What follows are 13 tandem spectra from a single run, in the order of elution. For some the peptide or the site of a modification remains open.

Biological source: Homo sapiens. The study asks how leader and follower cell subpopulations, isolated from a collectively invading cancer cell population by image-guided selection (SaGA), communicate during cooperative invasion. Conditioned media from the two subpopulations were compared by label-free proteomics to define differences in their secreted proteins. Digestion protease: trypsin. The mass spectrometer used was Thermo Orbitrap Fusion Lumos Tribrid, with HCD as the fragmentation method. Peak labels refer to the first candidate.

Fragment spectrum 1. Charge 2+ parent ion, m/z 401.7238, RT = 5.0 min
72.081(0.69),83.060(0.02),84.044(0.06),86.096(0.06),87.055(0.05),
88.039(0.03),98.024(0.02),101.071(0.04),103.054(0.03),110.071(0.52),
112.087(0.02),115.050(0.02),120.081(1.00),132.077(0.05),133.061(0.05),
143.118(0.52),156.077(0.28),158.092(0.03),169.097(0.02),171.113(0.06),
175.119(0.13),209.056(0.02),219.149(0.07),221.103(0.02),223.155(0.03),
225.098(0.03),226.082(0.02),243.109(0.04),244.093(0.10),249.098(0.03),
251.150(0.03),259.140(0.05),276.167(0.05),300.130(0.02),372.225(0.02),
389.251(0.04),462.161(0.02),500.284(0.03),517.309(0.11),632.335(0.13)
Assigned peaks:
y1 +R	175.119
y5	517.309
y6 +D	632.335
b2 +VA	171.113
y1-17	158.092
y5-17	500.284
a2	143.118
V immonium	72.081
D immonium	88.039
R-17 immonium	112.087
Matches:
1. VADATAVR (confidence 40%)

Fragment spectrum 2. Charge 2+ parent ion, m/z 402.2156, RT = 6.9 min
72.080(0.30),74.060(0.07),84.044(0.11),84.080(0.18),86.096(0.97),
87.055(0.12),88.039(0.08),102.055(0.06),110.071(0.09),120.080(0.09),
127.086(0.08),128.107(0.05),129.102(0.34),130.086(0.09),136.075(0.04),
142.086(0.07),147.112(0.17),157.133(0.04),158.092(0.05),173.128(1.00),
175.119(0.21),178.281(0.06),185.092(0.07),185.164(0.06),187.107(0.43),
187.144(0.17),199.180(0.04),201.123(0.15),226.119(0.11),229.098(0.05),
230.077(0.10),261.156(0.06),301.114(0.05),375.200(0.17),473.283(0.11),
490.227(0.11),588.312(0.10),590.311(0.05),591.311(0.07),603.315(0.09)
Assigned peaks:
y1 +K	147.112
y2 +N	261.156
y4 +GG	375.200
y5 +D	490.227
y6 +L	603.315
b2 +SL	201.123
y1-18	129.102
y1-17	130.086
a2	173.128
internal DGG	230.077
K-17 immonium	84.080
L/I immonium	86.096
N immonium	87.055
D immonium	88.039
Matches:
1. SLLDGGNK (confidence 99%)
Modifications: none
Monoisotopic mass: 802.4185 Da
Precursor mass error: -2.3 ppm
Bond coverage: 5 of 7

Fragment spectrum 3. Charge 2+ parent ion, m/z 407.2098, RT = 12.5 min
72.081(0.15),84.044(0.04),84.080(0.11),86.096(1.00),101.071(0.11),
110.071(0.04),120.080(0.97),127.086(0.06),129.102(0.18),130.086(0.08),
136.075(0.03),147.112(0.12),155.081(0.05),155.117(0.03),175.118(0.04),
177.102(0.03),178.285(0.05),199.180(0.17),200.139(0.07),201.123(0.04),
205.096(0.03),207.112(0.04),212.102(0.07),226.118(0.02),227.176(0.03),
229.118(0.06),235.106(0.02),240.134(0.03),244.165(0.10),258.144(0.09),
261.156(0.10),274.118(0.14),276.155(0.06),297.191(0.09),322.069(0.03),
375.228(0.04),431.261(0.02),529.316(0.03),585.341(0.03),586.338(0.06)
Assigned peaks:
y1 +K	147.112
y2 +E	276.155
y3 +V	375.228
b2 +FG	205.096
y1-18	129.102
y1-17	130.086
y2-18	258.144
b3-18	274.118
a2	177.102
V immonium	72.081
E-18 immonium	84.044
K-17 immonium	84.080
F immonium	120.080
Matches:
1. FGSFVEK (confidence 90%)
Modifications: none
Monoisotopic mass: 812.4069 Da
Precursor mass error: -2.2 ppm
Bond coverage: 4 of 6

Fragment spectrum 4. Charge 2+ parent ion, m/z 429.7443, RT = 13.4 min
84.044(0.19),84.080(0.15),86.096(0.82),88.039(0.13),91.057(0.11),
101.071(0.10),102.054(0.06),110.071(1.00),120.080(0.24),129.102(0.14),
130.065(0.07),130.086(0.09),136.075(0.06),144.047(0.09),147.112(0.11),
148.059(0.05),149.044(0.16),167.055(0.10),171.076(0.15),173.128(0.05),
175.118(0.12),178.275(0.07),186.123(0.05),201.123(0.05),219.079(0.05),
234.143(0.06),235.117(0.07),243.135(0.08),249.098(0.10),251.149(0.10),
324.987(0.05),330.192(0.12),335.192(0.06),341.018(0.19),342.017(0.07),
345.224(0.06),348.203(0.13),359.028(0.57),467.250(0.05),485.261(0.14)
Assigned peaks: none made
Matches: unidentified

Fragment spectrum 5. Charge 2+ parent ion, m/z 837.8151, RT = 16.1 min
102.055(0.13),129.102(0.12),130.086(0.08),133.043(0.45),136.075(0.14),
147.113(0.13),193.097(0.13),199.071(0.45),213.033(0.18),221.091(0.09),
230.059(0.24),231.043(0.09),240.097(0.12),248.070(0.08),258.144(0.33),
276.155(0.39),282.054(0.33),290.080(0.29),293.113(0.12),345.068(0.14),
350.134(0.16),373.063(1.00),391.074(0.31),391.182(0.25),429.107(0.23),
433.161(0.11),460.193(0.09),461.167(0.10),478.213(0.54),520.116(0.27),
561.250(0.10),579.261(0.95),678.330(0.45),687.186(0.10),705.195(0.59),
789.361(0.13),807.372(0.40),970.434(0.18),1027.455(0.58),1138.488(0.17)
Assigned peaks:
y1 +K	147.113
y2 +E	276.155
y3 +D	391.182
y4 +S	478.213
y5 +T	579.261
y6 +V	678.330
y7 +E	807.372
y8 +Y	970.434
y9 +G	1027.455
b2 +C(pyrocam)S	231.043
b3 +C(cam)	391.074
b4 +E	520.116
b6 +QG	705.195
y1-18	129.102
y1-17	130.086
y2-18	258.144
y5-18	561.250
y7-18	789.361
y10-17	1138.488
b2-18	213.033
b3-18	373.063
b6-18	687.186
internal GY-28	193.097
internal GY	221.091
internal SC(cam)-18	230.059
internal SC(cam)	248.070
internal C(cam)E	290.080
internal YE	293.113
internal GYE	350.134
E immonium	102.055
C(cam) immonium	133.043
Y immonium	136.075
Matches:
1. C(pyrocam)SC(cam)EQGYEVTSDEK (confidence 75%)

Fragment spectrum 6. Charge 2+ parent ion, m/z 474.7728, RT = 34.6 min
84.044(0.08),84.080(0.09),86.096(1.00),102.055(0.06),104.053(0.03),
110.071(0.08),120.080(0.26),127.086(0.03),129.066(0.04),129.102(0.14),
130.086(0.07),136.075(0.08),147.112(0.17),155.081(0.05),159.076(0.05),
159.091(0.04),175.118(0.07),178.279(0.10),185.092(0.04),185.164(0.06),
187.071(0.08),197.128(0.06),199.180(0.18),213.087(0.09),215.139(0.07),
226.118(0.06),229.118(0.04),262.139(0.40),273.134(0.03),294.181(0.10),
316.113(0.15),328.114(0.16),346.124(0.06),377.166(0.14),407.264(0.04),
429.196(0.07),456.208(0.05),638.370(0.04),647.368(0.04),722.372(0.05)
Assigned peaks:
y1 +K	147.112
y2 +F	294.181
y3 +L	407.264
y6 +DAE	722.372
y1-18	129.102
y1-17	130.086
a2	199.180
internal DA-28	159.076
internal DA	187.071
internal LD	229.118
internal DAE	316.113
internal LDAE	429.196
E-18 immonium	84.044
K-17 immonium	84.080
L/I immonium	86.096
E immonium	102.055
F immonium	120.080
Matches:
1. LLDAELFK (confidence 65%)

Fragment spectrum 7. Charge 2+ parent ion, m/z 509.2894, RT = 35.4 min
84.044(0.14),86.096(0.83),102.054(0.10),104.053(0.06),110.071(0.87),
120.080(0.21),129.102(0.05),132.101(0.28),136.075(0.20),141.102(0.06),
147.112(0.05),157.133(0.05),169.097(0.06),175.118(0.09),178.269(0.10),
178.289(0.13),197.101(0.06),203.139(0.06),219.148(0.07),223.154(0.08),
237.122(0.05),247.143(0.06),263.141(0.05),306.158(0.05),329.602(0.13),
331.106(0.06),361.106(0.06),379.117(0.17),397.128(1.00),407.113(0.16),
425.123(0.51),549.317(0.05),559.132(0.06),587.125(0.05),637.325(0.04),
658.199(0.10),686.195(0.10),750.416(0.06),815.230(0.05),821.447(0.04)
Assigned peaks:
y1 +R	175.118
y5	637.325
y6 +L	750.416
y7 +A	821.447
L/I immonium	86.096
F immonium	120.080
Matches:
1. VPALTDFVR (confidence 70%)

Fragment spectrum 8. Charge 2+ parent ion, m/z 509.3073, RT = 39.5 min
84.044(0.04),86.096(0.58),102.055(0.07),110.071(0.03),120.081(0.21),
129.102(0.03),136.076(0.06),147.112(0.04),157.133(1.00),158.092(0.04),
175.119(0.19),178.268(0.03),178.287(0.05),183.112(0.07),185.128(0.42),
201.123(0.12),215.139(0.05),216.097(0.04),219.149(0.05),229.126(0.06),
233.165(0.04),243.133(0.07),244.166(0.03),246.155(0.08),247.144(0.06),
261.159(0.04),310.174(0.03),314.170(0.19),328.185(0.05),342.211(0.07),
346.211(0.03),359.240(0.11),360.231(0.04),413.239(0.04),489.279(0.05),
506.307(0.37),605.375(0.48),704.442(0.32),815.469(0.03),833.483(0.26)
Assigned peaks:
y1 +R	175.119
y2 +A	246.155
y3 +L	359.240
y4 +F	506.307
y5 +V	605.375
y6 +V	704.442
y7 +E	833.483
b2 +AL	185.128
b3 +E	314.170
b4 +V	413.239
y1-17	158.092
y2-17	229.126
y3-17	342.211
y4-17	489.279
y7-18	815.469
a2	157.133
internal LE-28	215.139
internal VF-28	219.149
internal FL-28	233.165
internal LE	243.133
internal VF	247.144
internal FL	261.159
internal EVV-18	310.174
internal EVV	328.185
internal VVF	346.211
E-18 immonium	84.044
L/I immonium	86.096
E immonium	102.055
F immonium	120.081
Matches:
1. ALEVVFLAR (confidence 99%)
Modifications: none
Monoisotopic mass: 1016.6019 Da
Precursor mass error: -1.8 ppm
Bond coverage: 7 of 8

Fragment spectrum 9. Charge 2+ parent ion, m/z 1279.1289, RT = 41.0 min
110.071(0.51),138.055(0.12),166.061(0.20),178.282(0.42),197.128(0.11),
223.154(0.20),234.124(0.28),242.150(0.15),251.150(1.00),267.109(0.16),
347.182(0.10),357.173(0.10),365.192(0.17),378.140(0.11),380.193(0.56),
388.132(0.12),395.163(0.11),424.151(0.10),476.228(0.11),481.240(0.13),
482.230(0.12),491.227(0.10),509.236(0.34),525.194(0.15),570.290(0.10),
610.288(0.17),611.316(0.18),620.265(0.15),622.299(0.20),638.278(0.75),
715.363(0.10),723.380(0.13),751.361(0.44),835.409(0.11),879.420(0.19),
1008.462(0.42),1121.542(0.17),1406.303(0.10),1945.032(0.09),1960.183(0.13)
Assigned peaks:
y5	611.316
b2 +LH	251.150
b3 +E	380.193
b4 +E	509.236
b5 +E	638.278
b6 +I	751.361
b7 +Q	879.420
b8 +E	1008.462
b9 +L	1121.542
y3-18	357.173
b4-18	491.227
b5-18	620.265
a2	223.154
a4	481.240
internal IQ	242.150
internal HE	267.109
internal QHV	365.192
internal EEE	388.132
internal HEEE	525.194
H immonium	110.071
Matches:
1. LHEEEIQELQAQIQEQHVQID (confidence 90%)
Modifications: none
Monoisotopic mass: 2556.2456 Da
Precursor mass error: -0.9 ppm
Bond coverage: 9 of 20

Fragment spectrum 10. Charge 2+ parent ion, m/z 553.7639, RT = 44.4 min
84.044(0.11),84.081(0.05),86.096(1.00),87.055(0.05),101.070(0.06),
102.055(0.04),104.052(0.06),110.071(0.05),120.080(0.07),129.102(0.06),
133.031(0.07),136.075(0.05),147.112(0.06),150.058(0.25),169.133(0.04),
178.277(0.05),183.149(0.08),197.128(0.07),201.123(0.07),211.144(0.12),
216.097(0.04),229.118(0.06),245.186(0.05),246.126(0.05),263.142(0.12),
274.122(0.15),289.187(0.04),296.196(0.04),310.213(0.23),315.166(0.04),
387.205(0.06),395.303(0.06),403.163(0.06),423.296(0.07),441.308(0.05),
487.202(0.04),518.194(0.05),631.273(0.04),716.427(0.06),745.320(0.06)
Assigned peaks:
y1 +M	150.058
y2 +L	263.142
b2 +IC(cam)	274.122
b3 +L	387.205
b5 +ED	631.273
b6 +N	745.320
a2	246.126
internal C(cam)LE	403.163
internal C(cam)LED	518.194
E-18 immonium	84.044
L/I immonium	86.096
N immonium	87.055
E immonium	102.055
M immonium	104.052
Matches:
1. IC(cam)LEDNVLM (confidence 99%)
Modifications: carbamidomethylation on C2
Monoisotopic mass: 1105.5148 Da
Precursor mass error: -1.4 ppm
Bond coverage: 6 of 8

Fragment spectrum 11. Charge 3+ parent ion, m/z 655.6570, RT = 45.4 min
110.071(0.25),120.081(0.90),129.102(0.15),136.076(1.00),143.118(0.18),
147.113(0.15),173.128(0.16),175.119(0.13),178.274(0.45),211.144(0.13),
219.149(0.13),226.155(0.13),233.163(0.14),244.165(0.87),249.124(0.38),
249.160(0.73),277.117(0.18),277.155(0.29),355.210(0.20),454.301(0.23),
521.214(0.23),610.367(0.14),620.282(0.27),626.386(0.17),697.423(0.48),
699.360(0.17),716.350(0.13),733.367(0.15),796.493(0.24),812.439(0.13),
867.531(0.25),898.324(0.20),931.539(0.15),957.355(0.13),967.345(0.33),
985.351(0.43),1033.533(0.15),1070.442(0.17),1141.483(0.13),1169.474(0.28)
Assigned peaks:
y1 +K	147.113
y2 +P	244.165
y4 +PI	454.301
y6 +AT	626.386
y7 +A	697.423
y8 +V	796.493
y9 +A	867.531
b8	898.324
b9 +S	985.351
b11 +IA	1169.474
y1-18	129.102
y2-18	226.155
b9-18	967.345
a9	957.355
a11	1141.483
Matches:
1. GTDEC(cam)AIESIAVAATPIPK with a sodium ion in place of a proton (+21.982 Da); the site is not settled (confidence 90%)

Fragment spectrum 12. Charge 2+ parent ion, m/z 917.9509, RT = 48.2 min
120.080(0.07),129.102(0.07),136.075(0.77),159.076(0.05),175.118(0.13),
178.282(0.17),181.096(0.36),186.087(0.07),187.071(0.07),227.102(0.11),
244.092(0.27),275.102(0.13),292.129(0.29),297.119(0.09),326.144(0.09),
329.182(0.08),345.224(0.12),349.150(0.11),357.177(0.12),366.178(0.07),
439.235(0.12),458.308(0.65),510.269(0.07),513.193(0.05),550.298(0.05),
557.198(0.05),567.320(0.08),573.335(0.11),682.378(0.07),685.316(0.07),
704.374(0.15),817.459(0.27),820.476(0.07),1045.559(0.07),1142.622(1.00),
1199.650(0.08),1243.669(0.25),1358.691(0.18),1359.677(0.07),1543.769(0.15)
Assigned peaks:
y1 +R	175.118
y3 +GL	345.224
y4 +I	458.308
y5 +D	573.335
y6 +M	704.374
y7 +L	817.459
y9 +EV	1045.559
y10 +P	1142.622
y11 +T	1243.669
y12 +D	1358.691
y14 +GQ	1543.769
b2 +YQ	292.129
b3 +G	349.150
b2-17	275.102
internal QG	186.087
internal PE	227.102
internal QD	244.092
internal PEVLMD	685.316
Y immonium	136.075
Matches:
1. YQGQDTPEVLMDIGLR (confidence 99%)
Modifications: none
Monoisotopic mass: 1833.8931 Da
Precursor mass error: -3.2 ppm
Bond coverage: 12 of 15

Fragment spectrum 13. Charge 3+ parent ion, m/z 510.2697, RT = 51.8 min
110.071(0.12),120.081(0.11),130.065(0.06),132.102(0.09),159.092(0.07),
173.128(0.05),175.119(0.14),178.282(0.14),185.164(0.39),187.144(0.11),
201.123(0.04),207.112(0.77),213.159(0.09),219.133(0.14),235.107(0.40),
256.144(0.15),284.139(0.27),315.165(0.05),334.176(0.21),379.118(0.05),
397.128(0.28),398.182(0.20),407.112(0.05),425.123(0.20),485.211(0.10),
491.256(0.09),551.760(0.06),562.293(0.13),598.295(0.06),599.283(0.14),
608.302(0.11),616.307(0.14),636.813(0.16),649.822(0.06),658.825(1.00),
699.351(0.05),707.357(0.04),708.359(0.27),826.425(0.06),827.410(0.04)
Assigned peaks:
y1 +R	175.119
y4 +STQ	491.256
y5 +A	562.293
y9^2	551.760
y10^2 +L	608.302
y11^2 +T	658.825
y12^2 +V	708.359
b2 +LV	213.159
b6	707.357
y11-18^2	649.822
y12-18^2	699.351
a2	185.164
F immonium	120.081
Matches:
1. LVTLEEFLASTQR + a sodium ion in place of a proton (+21.982 Da) (site open) (confidence 90%)